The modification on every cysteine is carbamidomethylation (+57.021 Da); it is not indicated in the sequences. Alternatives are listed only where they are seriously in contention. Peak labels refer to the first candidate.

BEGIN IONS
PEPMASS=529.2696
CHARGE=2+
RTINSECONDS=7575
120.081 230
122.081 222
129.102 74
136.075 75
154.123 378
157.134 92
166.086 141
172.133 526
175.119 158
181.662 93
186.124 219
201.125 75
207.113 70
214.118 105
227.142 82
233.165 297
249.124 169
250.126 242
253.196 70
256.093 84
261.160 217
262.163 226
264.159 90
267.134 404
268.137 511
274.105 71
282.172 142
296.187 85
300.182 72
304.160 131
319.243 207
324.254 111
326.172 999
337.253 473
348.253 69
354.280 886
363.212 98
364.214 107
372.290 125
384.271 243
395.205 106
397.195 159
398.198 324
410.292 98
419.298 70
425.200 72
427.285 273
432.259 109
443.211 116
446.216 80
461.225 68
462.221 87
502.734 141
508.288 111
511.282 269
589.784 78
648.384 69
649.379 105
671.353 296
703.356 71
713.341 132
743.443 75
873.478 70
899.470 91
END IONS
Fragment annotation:
y1 +R 175.119
y3 +GY 395.205
y4 +L 508.288
y5 +Y 671.353
y7 +DL 899.470
b3 +ASD 274.105
b3-H2O 256.093
immonium Y 136.075
Proposed peptides:
* ASDLYLGYR (prob. 90%)
Molecular formula: C48H72N12O15
Calculated monoisotopic mass: 1056.5240 Da
Explained intensity: 8%
Bond coverage: 6 of 8
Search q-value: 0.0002
Protein: DAPG hydrolase PhiG domain-containing protein (Rv1775, O33178)
Residues: 2-10

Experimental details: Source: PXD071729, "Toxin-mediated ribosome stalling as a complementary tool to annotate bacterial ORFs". In terms of species, the sample is from Mycobacterium tuberculosis H37Rv. Cleaved with trypsin. Recorded on Orbitrap Eclipse.